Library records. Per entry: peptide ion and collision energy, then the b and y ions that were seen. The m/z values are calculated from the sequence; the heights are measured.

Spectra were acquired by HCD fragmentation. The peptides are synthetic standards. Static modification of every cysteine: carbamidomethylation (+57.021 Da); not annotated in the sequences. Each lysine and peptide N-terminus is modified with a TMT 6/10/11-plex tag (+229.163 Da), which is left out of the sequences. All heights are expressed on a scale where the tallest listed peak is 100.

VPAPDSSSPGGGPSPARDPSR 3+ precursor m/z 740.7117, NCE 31
175.119 5 y1
329.239 48 b1
359.204 79 y3
497.328 4 b3
625.815 2 y13(2+)
709.408 11 b5
756.363 24 y16(2+)
862.403 6 y18(2+)
873.952 1 b17(2+)
883.472 3 b7
897.922 1 y19(2+)
931.466 100 b18(2+)
946.448 79 y20(2+)
970.504 5 b8
1023.508 4 b20(2+)

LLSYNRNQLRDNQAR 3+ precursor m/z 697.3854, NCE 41
175.119 100 y1
246.156 10 y2
343.254 47 b1
374.215 8 y3
456.338 28 b2
488.258 78 y4
488.793 5 b6(2+)
543.370 37 b3
545.814 8 b7(2+)
557.789 4 y9(2+)
603.284 27 y5
609.843 11 b8(2+)
666.385 8 b9(2+)
706.434 12 b4
744.436 6 b10(2+)
801.949 9 b11(2+)
820.477 11 b5
874.451 5 y14(2+)
958.519 31 b14(2+)

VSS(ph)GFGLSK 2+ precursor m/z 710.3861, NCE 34
317.210 4 y4(2+)
329.239 100 b1
376.276 44 y1
416.271 36 b2
463.308 57 y2
576.392 14 y3
633.413 45 y4
640.290 3 b4
780.482 12 y5
787.359 7 b5
837.503 54 y6
844.380 3 b6
957.464 3 b7
1004.502 3 y7

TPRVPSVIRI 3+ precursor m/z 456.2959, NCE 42
132.102 5 y1
201.147 3 y3(2+)
288.203 14 y2
292.690 79 b3(2+)
331.218 100 b1
342.224 5 b4(2+)
342.724 8 y6(2+)
401.287 7 y3
434.266 47 b6(2+)
470.309 32 y8(2+)
483.800 37 b7(2+)
500.355 10 y4
518.835 13 y9(2+)
540.342 22 b8(2+)
584.372 3 b3
587.388 33 y5
684.440 73 y6
783.509 15 y7
867.525 5 b6
966.593 4 b7
1079.677 3 b8